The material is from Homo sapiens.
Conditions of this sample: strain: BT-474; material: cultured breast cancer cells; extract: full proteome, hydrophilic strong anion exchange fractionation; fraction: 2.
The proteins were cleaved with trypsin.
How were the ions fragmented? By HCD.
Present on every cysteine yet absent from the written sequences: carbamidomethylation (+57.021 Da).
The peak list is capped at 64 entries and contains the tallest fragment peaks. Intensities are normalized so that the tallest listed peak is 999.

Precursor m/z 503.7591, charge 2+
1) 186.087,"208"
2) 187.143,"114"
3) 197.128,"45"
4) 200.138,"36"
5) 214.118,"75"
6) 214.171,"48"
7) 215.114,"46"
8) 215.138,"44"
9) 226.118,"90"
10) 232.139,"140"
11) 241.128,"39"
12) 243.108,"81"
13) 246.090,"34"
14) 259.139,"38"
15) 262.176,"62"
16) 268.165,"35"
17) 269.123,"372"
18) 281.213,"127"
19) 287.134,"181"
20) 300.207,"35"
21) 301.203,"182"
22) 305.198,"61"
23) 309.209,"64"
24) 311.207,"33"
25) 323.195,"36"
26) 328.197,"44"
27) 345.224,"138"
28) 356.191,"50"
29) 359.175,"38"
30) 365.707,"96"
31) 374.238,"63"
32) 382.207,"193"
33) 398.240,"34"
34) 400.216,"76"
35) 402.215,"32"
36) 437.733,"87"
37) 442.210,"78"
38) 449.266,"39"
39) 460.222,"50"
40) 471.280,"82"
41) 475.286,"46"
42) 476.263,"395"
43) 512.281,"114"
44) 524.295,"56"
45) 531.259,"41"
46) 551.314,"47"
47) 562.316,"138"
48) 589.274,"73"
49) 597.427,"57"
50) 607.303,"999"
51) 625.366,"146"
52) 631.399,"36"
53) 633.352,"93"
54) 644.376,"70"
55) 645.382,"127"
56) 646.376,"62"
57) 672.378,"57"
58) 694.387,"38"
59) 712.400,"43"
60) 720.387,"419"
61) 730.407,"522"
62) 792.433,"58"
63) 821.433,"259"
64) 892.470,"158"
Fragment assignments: y2 +GR (232.139) | y3 +L (345.224) | y4 +M (476.263) | y5 +M (607.303) | y6 +L (720.387) | y7 +T (821.433) | y8 +A (892.470) | b2 +[Carbamyl]-AA (186.087) | b3 +T (287.134) | b4 +L (400.216) | b5 +M (531.259) | y2-NH3 (215.114) | y3-NH3 (328.197) | y7-H2O++ (402.215) | y8-H2O++ (437.733) | b3-H2O (269.123) | b4-H2O (382.207) | a3 (259.139) | int TL-CO (187.143) | int TL-H2O (197.128) | int TL (215.138)
What it could be:
1. [Carbamyl]-AATLMMLGR - high, 99%
Elemental formula: C41H75N13O12S2; Mass error: -6.3 ppm; Organism: Homo sapiens; Measured neutral mass: 1005.504 Da; Stretches of unproven order: G8-R9